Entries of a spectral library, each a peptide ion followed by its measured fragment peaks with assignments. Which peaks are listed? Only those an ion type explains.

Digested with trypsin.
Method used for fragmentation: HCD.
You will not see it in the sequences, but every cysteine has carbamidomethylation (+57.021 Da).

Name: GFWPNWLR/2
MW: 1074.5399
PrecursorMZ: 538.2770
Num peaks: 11
120.081 54 imm F
159.092 100 imm W
175.119 17 y1
177.102 17 a2
187.087 7 b2-H2O
212.103 7 int. PN
398.182 4 int. WPN
474.282 4 y3
588.325 5 y4
685.379 53 y5
871.457 8 y6
Estimated probability: 99%

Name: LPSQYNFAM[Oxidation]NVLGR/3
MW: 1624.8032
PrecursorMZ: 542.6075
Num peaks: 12
120.081 100 imm F
136.076 33 imm Y
175.119 29 y1
232.141 19 y2
345.225 53 y3
444.293 15 y4
558.336 40 y5
641.373 23 y6-CH4SO
703.341 27 b6
705.370 14 y6
712.411 10 y7-CH4SO
850.408 14 b7
Estimated probability: 99%

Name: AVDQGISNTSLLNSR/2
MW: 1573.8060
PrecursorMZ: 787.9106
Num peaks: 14
143.118 30 a2
171.113 25 b2
175.119 43 y1
286.140 15 b3
301.114 27 int. DQG
376.194 14 y3
489.278 20 y4
689.392 13 y6
790.443 19 y7
904.485 20 y8
974.488 11 y9-NH3
991.517 100 y9
1104.600 16 y10
1161.625 39 y11
Estimated probability: 99%